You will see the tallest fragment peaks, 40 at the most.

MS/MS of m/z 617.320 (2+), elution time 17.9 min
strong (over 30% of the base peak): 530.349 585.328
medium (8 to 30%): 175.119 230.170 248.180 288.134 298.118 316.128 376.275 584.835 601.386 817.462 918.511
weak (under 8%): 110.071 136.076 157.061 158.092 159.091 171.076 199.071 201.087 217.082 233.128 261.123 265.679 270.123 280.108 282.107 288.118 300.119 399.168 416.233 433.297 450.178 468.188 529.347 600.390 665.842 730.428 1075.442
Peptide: EWTSEAPGK[TMT6plex]
Confidence: 99%
Competing matches: none close
Mods: a TMT 6/10/11-plex tag on K9
Calculated monoisotopic mass: 1232.6240 Da
Matched intensity: 52%
Cleavages seen: 7 of 8
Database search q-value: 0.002
Precursor neutral mass: 1232.625 Da
Order taken from the database: E1-W2
Identified fragments: 159.091 imm(W), 199.071 internal SE-H2O, 201.087 internal EA, 217.082 internal SE, 230.170 cleaved tag, 288.118 internal SEA, 288.134 a2, 298.118 b2-H2O, 316.128 b2, 376.275 y1, 399.168 b3-H2O, 433.297 y2, 530.349 y3, 601.386 y4, 730.428 y5, 817.462 y6, 918.511 y7

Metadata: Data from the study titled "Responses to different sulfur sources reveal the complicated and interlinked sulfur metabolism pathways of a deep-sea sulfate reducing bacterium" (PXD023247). The sample was sourced from Oceanidesulfovibrio marinus. The sample: run type: fraction series; strain: CS1; material: cells. Protein cleavage by trypsin. Instrument used: Q Exactive Plus. Fragmentation used: HCD.